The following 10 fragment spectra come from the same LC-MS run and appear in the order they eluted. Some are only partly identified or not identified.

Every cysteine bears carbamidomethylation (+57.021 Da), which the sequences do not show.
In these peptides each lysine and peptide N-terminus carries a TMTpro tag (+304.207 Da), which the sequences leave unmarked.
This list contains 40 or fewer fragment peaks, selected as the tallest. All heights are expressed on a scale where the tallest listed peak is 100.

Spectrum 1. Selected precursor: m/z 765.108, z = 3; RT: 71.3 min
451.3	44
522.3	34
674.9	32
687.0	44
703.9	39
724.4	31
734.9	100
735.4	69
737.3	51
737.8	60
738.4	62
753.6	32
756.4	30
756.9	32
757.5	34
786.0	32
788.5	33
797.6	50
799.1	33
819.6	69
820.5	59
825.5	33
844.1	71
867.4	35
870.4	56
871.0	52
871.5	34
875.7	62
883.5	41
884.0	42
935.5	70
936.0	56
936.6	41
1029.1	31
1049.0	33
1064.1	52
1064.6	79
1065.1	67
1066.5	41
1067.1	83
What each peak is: none made
Best hit: unknown

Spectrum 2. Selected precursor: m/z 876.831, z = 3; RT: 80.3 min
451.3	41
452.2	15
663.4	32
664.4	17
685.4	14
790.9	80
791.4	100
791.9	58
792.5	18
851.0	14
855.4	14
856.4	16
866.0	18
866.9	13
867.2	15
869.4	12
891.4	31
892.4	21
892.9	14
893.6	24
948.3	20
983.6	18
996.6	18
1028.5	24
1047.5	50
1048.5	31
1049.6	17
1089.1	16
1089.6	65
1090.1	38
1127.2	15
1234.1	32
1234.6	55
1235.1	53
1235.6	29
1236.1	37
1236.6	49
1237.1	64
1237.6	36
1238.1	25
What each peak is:
- y1, 451.3
- y3, 663.4
- y5, 891.4
- y7, 1047.5
- b12 2+, 791.4
- b14 2+, 869.4
- b18 2+, 1089.6
- b10 2+ or y16 3+, 685.4
- y1 13C, 452.2
- y3 13C, 664.4
- y5 13C, 892.4
- y7 13C, 1048.5
Best hit: AVVLMSHLGRPDGVPMPDK with an M+1 precursor - 45%

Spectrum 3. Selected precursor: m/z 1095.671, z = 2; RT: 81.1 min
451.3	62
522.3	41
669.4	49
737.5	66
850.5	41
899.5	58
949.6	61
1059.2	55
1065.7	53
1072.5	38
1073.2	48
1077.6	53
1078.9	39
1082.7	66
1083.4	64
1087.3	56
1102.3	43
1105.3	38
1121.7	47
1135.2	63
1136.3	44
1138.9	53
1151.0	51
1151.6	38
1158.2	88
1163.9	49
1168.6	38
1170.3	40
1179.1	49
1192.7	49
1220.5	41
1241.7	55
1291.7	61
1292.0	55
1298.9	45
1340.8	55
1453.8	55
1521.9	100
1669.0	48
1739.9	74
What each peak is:
- y1, 451.3
- y2, 522.3
- y3, 669.4
- y5, 899.5
- y8, 1241.7
- y9, 1340.8
- y10, 1453.8
- b1, 737.5
- b2, 850.5
- b3, 949.6
- b5, 1192.7
- b6, 1291.7
- b8, 1521.9
- b9, 1669.0
- b10, 1739.9
Best hit: KLVNEVTEFAK - 99%
Modifications: only the fixed ones
Molecular formula: C82[13C]21H171N17[15N]6O27
Bonds covered: 8 of 10
Cleavage: one end was not made by the enzyme

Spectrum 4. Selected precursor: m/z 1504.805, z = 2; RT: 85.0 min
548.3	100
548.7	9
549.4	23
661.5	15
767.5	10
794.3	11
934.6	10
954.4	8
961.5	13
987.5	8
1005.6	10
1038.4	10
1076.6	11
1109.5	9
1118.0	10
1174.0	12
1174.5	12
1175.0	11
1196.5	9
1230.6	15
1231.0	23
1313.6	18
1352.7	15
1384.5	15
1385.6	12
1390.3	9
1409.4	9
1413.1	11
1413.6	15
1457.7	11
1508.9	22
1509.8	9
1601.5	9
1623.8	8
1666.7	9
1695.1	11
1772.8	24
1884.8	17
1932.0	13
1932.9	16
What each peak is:
- y2, 548.3
- y3, 661.5
- y5, 934.6
- y6, 1005.6
- y7, 1076.6
- y8, 1508.9
- y10, 1695.1
- b5, 794.3
- b6, 954.4
- b9, 1313.6
- b10, 1384.5
- b12, 1932.0
- b10 13C, 1385.6
- y8 13C, 1509.8
- b12 13C, 1932.9
Best hit: AAFAECCQAADKAACLLPK with an M+1 precursor - 99%
Modifications: only the fixed ones
Molecular formula: C112[13C]21H218N28[15N]6O37S3
Bonds covered: 10 of 18

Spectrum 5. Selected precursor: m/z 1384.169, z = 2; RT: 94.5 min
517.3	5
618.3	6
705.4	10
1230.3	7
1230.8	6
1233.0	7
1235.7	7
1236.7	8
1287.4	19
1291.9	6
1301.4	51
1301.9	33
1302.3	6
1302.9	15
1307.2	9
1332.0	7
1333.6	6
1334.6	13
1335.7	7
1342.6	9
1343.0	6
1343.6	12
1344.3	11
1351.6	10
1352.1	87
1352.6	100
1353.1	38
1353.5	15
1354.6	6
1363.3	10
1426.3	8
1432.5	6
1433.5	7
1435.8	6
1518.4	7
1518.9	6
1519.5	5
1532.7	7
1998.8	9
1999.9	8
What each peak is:
- y12, 1432.5
- b2, 517.3
- b3, 618.3
- b4, 705.4
- b8, 1235.7
- b9, 1334.6
- b10, 1435.8
- b9 13C, 1335.7
- y12 13C, 1433.5
Best hit: LVTSPCCIVTSTYGWTANM[Oxidation]ER with an M+1 precursor - 90%
Modifications: oxidation on M19
Molecular formula: C112[13C]7H189N29[15N]2O38S3
Bonds covered: 6 of 20
Taxon: Macaca mulatta

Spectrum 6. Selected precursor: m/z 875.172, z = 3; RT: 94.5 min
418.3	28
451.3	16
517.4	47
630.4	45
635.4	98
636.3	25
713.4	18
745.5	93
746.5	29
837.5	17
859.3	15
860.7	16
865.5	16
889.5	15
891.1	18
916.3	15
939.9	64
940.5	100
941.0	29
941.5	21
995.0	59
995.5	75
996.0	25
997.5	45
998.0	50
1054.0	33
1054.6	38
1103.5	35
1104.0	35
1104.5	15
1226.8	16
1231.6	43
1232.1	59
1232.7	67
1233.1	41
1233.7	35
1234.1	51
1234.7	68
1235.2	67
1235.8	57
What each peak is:
- y1, 451.3
- y3, 635.4
- y14 2+, 939.9
- y15 2+, 997.5
- y16 2+, 1054.0
- y17 2+, 1104.0
- b1, 418.3
- b2, 517.4
- b3, 630.4
- b4, 745.5
- b6, 889.5
- b15 2+, 995.5
- y3 13C, 636.3
- b4 13C, 746.5
Best hit: LVIN[Deamidated]GSPITIFQERDPSK - 85%
Modifications: deamidation on N4
Molecular formula: C106[13C]14H197N25[15N]4O35
Bonds covered: 7 of 17

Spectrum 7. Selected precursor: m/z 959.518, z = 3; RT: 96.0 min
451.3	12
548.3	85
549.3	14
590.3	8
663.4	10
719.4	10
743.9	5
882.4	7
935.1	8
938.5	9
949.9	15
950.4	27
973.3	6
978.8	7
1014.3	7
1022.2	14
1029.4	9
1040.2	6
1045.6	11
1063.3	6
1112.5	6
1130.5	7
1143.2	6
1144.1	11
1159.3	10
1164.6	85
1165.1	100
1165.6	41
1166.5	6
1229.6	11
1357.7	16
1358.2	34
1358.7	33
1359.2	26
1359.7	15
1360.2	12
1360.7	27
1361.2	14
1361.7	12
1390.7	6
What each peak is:
- y1, 451.3
- y2, 548.3
- y3, 663.4
- y7 2+, 743.9
- y13 2+, 1144.1
- y15 2+, 1229.6
- b3, 590.3
- b4, 719.4
- b5, 882.4
- b6, 1029.4
- b7, 1130.5
- b9, 1390.7
- b14 2+, 1165.1
- b7-H2O, 1112.5
- y2 13C, 549.3
Best hit: IGDEYFTFITECKDPK with an M+1 precursor - 99%
Modifications: only the fixed ones
Molecular formula: C113[13C]21H206N22[15N]6O38S
Bonds covered: 10 of 15
Taxon: Macaca mulatta

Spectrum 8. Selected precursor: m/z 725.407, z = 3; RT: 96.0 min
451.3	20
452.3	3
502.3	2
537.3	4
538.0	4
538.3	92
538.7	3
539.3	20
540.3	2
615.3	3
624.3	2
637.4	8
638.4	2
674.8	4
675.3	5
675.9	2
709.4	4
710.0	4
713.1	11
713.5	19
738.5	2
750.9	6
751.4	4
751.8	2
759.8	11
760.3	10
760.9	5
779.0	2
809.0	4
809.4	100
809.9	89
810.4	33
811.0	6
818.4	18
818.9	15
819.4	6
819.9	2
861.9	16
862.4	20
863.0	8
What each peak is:
- y1, 451.3
- y2, 538.3
- y3, 637.4
- y4, 738.5
- b8 2+, 624.3
- b9 2+, 674.8
- b12 2+, 818.4
- b13 2+, 862.4
- b8-H2O 2+, 615.3
- b10-H2O 2+, 709.4
- b11-H2O 2+, 759.8
- b12-H2O 2+, 809.4
- y1 13C, 452.3
- y3 13C, 638.4
Best hit: LLDNWDSVTSTVSK with an M+1 precursor - 90%
Modifications: only the fixed ones
Molecular formula: C84[13C]14H159N19[15N]4O31
Bonds covered: 6 of 13
Taxon: Macaca mulatta

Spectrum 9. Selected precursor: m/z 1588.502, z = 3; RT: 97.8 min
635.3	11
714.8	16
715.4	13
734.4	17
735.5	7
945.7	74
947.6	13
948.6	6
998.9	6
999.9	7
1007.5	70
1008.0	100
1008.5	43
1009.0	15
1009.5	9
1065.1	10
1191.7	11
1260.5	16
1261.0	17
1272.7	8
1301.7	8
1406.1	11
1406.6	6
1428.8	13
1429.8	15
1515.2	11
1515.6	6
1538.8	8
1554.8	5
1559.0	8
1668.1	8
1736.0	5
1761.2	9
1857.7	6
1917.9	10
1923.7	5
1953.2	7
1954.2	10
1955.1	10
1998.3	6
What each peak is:
- y9, 947.6
- y12, 1272.7
- y13, 1428.8
- y13 2+, 714.8
- y18 2+, 1008.0
- y19 2+, 1065.1
- y26 2+, 1406.1
- y29 2+, 1761.2
- y32 2+, 1917.9
- b3, 635.3
- b4, 734.4
- b12, 1953.2
- b25 2+, 1668.1
- b4 13C, 735.5
- y9 13C, 948.6
- y13 13C, 1429.8
- b12 13C, 1954.2
Best hit: CGLVPVLAENYKPQQ[Deamidated]SSGPDPNCVDRPVEGYLAVAVVR - 20%; CGLVPVLAENYKPQQSSGPDPN[Deamidated]CVDRPVEGYLAVAVVR - 20%; CGLVPVLAENYKPQ[Deamidated]QSSGPDPNCVDRPVEGYLAVAVVR - 15%; CGLVPVLAEN[Deamidated]YKPQQSSGPDPNCVDRPVEGYLAVAVVR - 15%
The fragments leave the site open.

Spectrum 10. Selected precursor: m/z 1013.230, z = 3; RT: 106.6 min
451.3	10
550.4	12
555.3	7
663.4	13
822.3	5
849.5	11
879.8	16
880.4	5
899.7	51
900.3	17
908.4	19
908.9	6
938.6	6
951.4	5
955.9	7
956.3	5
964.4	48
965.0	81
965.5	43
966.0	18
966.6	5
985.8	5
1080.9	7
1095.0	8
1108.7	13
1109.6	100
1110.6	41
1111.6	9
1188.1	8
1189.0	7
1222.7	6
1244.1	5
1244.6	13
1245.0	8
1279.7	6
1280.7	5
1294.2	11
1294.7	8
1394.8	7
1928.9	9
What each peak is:
- y1, 451.3
- y2, 550.4
- y3, 663.4
- y4, 849.5
- y6, 1109.6
- y7, 1222.7
- y8, 1279.7
- y9, 1394.8
- b6, 938.6
- b8, 1108.7
- b13 2+, 822.3
- b14 2+, 879.8
- b15 2+, 908.4
- b16, 1928.9
- b16 2+, 965.0
- b18 2+, 1095.0
- b19 2+, 1188.1
- b20 2+, 1244.6
- b21 2+, 1294.2
- b15-H2O 2+, 899.7
- b16-H2O 2+, 955.9
- y6 13C, 1110.6
- y8 13C, 1280.7
Best hit: VNHAVLAVGYGEEN[Deamidated]GIPYWIVK - 90%
Modifications: deamidation on N14
Molecular formula: C130[13C]14H219N29[15N]4O38
Bonds covered: 10 of 21

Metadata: Species sampled: Macaca mulatta. Digestion of the proteins employed trypsin. Instrument for these spectra: Orbitrap Fusion. MS2 resolution: low (0.5 m/z tolerance).